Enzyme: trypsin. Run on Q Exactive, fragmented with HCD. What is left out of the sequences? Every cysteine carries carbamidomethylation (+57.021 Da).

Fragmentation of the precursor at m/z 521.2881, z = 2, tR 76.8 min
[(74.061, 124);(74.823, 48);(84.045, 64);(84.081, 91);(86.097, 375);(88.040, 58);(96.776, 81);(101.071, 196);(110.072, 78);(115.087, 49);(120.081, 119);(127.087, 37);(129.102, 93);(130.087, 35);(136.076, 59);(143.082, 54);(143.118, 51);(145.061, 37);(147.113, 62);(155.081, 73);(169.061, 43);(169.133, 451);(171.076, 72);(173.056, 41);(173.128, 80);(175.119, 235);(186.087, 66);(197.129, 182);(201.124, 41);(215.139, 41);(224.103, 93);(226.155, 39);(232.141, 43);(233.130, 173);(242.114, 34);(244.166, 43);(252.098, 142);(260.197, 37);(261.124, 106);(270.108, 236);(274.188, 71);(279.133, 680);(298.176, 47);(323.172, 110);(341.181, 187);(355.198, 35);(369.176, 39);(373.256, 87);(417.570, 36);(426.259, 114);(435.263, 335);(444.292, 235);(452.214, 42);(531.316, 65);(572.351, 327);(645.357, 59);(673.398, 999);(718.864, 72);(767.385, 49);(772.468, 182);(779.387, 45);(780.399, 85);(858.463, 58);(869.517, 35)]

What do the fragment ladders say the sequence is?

The precursor m/z of 521.2881 at charge 2+ translates to a neutral mass of 1040.562 Da.

The y ions, taken from the C-terminus, build up from water plus a proton (19.018):
y1 175.119: +156.101 = R
y2 274.188: +99.069 = V
y3 373.256: +99.068 = V
y4 444.292: +71.036 = A
y5 572.351: +128.059 = Q
y6 673.398: +101.047 = T
y7 772.468: +99.070 = V
y8 869.517: +97.049 = P
Mass difference, last y ion to MH+: 172.05 = a gap, perhaps D + G

The b-ion series, read from the N-terminus, with a start of 1.007 (one proton):
b2 173.056: +172.049 = a gap, perhaps D + G
b3 270.108: +97.052 = P
b4 369.176: +99.068 = V

Reading, N- to C-terminus: (172.049 Da)PVTQAVVR (unresolved stretches are given as masses).

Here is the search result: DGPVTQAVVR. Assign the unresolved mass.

The gap of 172.049 is DG, calculated 172.048.
Peptide mass: 1040.561 Da (calculated).

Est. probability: 0.99
Labelled peaks: 74.061 (T immonium) | 84.045 (Q-NH3 immonium) | 88.040 (a1) | 101.071 (Q immonium) | 127.087 (internal GP-CO) | 145.061 (a2) | 155.081 (internal GP) | 169.133 (internal PV-CO) | 173.056 (b2) | 173.128 (internal VT-CO) | 175.119 (y1) | 197.129 (internal PV) | 201.124 (internal VT) | 242.114 (a3) | 252.098 (b3-H2O) | 270.108 (b3) | 274.188 (y2) | 298.176 (internal PVT) | 341.181 (a4) | 355.198 (internal GPVT) | 369.176 (b4) | 373.256 (y3) | 426.259 (y8-H2O²⁺) | 435.263 (y8²⁺) | 444.292 (y4) | 452.214 (b5-H2O) | 572.351 (y5) | 673.398 (y6) | 772.468 (y7) | 869.517 (y8)